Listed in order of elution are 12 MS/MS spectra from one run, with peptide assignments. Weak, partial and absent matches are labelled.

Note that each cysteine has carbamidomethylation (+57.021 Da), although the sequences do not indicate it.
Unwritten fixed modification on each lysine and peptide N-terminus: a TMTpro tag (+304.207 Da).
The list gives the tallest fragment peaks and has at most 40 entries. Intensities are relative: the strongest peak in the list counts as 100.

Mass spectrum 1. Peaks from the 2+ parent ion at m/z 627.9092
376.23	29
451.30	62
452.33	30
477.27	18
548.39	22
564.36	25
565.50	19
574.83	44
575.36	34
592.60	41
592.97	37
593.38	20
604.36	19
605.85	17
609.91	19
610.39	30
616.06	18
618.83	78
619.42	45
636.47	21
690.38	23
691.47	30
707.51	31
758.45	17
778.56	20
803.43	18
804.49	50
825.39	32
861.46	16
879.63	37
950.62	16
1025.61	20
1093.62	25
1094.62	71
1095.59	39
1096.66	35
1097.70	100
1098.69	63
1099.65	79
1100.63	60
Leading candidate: ATAAAIK via the M+1 peak
Confidence: confident, 98%
Modifications: only the fixed ones; Calculated mass: 1252.8000 Da; Backbone bonds with an ion: 6 of 6; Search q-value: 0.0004; Observed mass: 1253.804 Da (M+1 peak)
Annotation:
y1	451.30
b4	619.42
b1	376.23
y2	564.36
b5	690.38
b3	548.39
b6	803.43
b2	477.27
y6-NH3	861.46

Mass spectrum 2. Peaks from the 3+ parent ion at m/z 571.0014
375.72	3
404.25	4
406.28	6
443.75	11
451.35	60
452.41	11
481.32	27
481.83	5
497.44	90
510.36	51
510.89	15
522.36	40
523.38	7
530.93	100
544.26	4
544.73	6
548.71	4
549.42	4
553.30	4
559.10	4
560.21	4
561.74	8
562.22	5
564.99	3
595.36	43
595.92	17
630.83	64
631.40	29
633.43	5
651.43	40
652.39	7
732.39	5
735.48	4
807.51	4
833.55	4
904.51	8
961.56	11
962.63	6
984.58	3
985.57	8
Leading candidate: LAN[+0.9840]GATAGVEAK
Confidence: probable, 90%
Modifications: deamidation on N3; Calculated mass: 1709.9809 Da; Backbone bonds with an ion: 7 of 11; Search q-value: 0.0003; Observed mass: 1709.982 Da
Annotation:
b9^2+	530.93
b11^2+	630.83
y1	451.35
b10^2+	595.36
y2	522.36
y3	651.43
b8^2+ or y7-H2O^2+	481.32
b8	961.56
b7-H2O^2+	443.75
y1 M+1	452.41
b7	904.51
y3 M+1	652.39
y2 M+1	523.38
b8 M+1	962.63
b5	732.39
y5	807.51
y5^2+	404.25
b6	833.55
y4^2+	375.72

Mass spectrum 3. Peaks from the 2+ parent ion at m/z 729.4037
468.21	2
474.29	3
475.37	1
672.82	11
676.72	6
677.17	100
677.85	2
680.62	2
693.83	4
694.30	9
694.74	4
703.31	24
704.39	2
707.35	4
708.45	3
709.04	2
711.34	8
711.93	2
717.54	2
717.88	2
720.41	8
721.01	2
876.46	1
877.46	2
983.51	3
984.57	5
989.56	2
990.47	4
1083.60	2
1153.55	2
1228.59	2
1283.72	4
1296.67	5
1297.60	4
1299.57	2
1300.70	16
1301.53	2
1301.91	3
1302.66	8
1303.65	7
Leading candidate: YLTTAEVAER via the M+1 peak
Confidence: likely, 65%
Observed mass: 1456.793 Da (M+1 peak)
Annotation:
y4	474.29
b6	983.51

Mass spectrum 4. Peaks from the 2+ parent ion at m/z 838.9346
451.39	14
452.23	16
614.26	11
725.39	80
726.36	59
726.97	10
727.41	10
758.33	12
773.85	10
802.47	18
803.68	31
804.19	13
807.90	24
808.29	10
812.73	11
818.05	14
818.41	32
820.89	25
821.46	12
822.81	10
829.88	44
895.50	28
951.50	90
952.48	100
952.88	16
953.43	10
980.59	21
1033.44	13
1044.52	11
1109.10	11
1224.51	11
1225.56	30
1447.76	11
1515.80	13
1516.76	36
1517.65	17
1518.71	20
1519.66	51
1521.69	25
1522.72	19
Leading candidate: FGTDGPTGSLYTR via the M+1 peak
Confidence: unlikely, 25%
Observed mass: 1675.855 Da (M+1 peak)
Annotation:
y9	951.50
b4	725.39
b7	980.59
b1	452.23
y12	1224.51

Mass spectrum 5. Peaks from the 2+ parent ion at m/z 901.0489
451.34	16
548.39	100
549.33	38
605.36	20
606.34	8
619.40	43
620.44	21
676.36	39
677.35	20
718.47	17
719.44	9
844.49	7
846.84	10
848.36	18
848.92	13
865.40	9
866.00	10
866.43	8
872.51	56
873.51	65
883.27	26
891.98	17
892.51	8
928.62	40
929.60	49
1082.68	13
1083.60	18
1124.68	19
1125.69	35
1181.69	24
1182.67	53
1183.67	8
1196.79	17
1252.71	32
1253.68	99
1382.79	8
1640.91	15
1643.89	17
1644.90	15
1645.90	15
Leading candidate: NGEAPVPIVAPK via the M+1 peak
Confidence: confident, 99%
Modifications: only the fixed ones; Calculated mass: 1799.0802 Da; Backbone bonds with an ion: 7 of 11; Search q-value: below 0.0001; Observed mass: 1800.083 Da (M+1 peak)
Annotation:
y2	548.39
b6	872.51
y3	619.40
y6	928.62
b4	676.36
y2 M+1	549.33
b10	1252.71
b9	1181.69
y3 M+1	620.44
b3	605.36
b4 M+1	677.35
y8	1124.68
y4	718.47
y1	451.34
b8	1082.68
y4 M+1	719.44
p-NH3^2+	892.51
b3 M+1	606.34
a6	844.49

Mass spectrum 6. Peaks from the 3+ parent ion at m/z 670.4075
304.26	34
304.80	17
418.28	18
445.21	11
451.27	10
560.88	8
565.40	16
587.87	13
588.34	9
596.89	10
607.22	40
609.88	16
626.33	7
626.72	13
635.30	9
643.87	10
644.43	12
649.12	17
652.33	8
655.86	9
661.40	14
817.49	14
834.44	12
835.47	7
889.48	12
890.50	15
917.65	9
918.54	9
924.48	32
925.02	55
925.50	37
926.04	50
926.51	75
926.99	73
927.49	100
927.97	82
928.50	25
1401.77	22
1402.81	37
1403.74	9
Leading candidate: AGGTNELLLLDKR via the M+1 peak
Confidence: likely, 65%
Observed mass: 2008.201 Da (M+1 peak)
Annotation:
y2	607.22
y2^2+	304.26
b11	1401.77
b6	834.44
b12^2+	917.65
y7^2+	588.34
y8^2+	652.33

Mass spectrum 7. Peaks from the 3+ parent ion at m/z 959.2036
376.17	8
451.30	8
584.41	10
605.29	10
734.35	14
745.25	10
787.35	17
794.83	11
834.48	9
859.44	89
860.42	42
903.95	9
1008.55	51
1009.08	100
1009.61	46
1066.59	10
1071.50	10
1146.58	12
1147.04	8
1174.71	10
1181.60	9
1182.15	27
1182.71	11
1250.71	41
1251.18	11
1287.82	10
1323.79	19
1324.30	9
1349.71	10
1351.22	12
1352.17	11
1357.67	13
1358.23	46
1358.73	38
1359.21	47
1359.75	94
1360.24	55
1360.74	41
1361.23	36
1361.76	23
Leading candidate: AHACDPLSAFGGVIAVNRPVSK via the M+1 peak
Confidence: confident, 98%
Modifications: only the fixed ones; Calculated mass: 2873.5831 Da; Backbone bonds with an ion: 11 of 21; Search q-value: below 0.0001; Observed mass: 2874.589 Da (M+1 peak)
Annotation:
y17^2+	1009.08
b5	859.44
b5 M+1	860.42
y20^2+	1182.15
y4	734.35
y19^2+	1146.58
b13^2+	794.83
b3	584.41
y9	1287.82
y18^2+	1066.59
b18^2+	1071.50
b12^2+	745.25
y8	1174.71
y15^2+	903.95
y1	451.30
b1	376.17

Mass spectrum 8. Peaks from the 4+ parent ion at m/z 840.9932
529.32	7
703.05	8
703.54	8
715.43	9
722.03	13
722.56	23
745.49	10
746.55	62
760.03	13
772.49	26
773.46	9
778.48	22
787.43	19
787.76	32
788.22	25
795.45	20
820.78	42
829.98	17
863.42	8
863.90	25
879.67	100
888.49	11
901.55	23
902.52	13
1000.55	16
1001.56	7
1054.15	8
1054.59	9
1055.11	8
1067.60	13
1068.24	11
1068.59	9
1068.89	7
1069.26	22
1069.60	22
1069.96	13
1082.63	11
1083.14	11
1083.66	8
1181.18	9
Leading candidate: SLVKPFRPQACLTGPVVEGSVLQLR via the M+1 peak
Confidence: probable, 90%
Modifications: only the fixed ones; Calculated mass: 3358.9408 Da; Backbone bonds with an ion: 6 of 24; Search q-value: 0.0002; Observed mass: 3359.944 Da (M+1 peak)
Annotation:
b17^3+	820.78
b16^3+	787.76
y7	772.49
y8	901.55
y9	1000.55
y8 M+1	902.52
b14^2+ or y10-NH3	1082.63
y7 M+1	773.46
b16^2+	1181.18
b13^2+	1054.59
y6	715.43
y9 M+1	1001.56
y4	529.32

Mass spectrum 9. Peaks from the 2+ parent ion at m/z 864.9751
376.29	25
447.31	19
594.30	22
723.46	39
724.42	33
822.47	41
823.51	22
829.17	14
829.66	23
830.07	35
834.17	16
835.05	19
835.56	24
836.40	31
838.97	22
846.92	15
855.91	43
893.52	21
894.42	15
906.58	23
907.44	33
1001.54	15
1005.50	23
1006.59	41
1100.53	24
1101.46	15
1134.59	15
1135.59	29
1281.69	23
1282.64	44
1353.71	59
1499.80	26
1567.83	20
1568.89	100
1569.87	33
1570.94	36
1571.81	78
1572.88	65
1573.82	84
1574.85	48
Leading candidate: AAFEVAGGFATGIGR via the M+1 peak
Confidence: probable, 90%
Modifications: only the fixed ones; Calculated mass: 1726.9327 Da; Backbone bonds with an ion: 6 of 14; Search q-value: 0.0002; Observed mass: 1727.936 Da (M+1 peak)
Annotation:
p-H2O^2+	855.91
b5	822.47
b4	723.46
b1	376.29
y9	835.56
y10	906.58
y13	1281.69
y11	1005.50
b3	594.30
b5 M+1	823.51
b6	893.52
b2	447.31
b6 M+1	894.42
y12	1134.59

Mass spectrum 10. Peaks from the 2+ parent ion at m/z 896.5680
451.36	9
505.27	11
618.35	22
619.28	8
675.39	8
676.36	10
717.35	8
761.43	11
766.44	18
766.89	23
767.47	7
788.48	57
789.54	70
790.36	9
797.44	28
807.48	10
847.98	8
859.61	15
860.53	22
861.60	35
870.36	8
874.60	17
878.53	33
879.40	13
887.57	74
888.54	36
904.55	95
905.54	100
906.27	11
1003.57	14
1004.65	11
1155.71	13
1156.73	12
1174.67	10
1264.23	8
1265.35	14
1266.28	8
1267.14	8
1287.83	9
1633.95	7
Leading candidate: SLLGLVPPTTGK via the M+1 peak
Confidence: confident, 99%
Modifications: only the fixed ones; Calculated mass: 1790.1163 Da; Backbone bonds with an ion: 7 of 11; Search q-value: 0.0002; Observed mass: 1791.121 Da (M+1 peak)
Annotation:
y6	904.55
b5	788.48
b3	618.35
a6	859.61
y7	1003.57
y9-H2O	1155.71
b2	505.27
y7 M+1	1004.65
y5	807.48
y1	451.36
b3 M+1	619.28
b4	675.39

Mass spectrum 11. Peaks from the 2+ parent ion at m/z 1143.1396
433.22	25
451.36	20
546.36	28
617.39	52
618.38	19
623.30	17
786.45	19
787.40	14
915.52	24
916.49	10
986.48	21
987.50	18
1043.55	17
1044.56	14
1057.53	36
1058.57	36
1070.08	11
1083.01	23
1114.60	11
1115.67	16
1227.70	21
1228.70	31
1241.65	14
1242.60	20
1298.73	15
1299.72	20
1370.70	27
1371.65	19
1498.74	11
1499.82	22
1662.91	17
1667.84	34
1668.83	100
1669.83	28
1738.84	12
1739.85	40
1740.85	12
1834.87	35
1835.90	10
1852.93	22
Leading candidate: QIAPSLEAIAAEYGDK via the M+1 peak
Confidence: confident, 99%
Modifications: only the fixed ones; Calculated mass: 2283.2608 Da; Backbone bonds with an ion: 12 of 15; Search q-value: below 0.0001; Observed mass: 2284.265 Da (M+1 peak)
Annotation:
b3	617.39
y7	1057.53
y13	1667.84
b2	546.36
y10	1370.70
b1	433.22
y5	915.52
y6	986.48
b9	1227.70
y1	451.36
y4	786.45
y10 M+1	1371.65
b3 M+1	618.38
b7	1043.55
y3	623.30
b10	1298.73
b7 M+1	1044.56
y9	1241.65
y14	1738.84
b8	1114.60
b12	1498.74
y5 M+1	916.49

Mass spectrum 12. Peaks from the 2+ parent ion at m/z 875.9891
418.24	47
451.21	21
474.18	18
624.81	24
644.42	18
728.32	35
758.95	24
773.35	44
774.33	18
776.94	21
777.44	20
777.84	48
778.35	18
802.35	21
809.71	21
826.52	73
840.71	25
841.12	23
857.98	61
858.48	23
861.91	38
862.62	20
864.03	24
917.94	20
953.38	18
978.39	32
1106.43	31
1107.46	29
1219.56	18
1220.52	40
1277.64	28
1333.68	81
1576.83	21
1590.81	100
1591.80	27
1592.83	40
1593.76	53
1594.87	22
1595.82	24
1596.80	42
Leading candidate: LLLETSWEAVER via the M+1 peak
Confidence: possible, 55%
Observed mass: 1749.964 Da (M+1 peak)
Annotation:
b1	418.24
b4	773.35
y9	1106.43
y7-H2O	858.48
y4	474.18
b4 M+1	774.33
b3	644.42
y10	1219.56

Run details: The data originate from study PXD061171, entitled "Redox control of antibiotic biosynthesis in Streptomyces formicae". Organism: Streptomyces formicae. Sample details: material: whole-cell biomass; medium: SFM agar; time: 5 days growth. Cleaved with trypsin. These are CID spectra acquired on Orbitrap Eclipse. Fragment masses are of low resolution, good to about 0.5 m/z.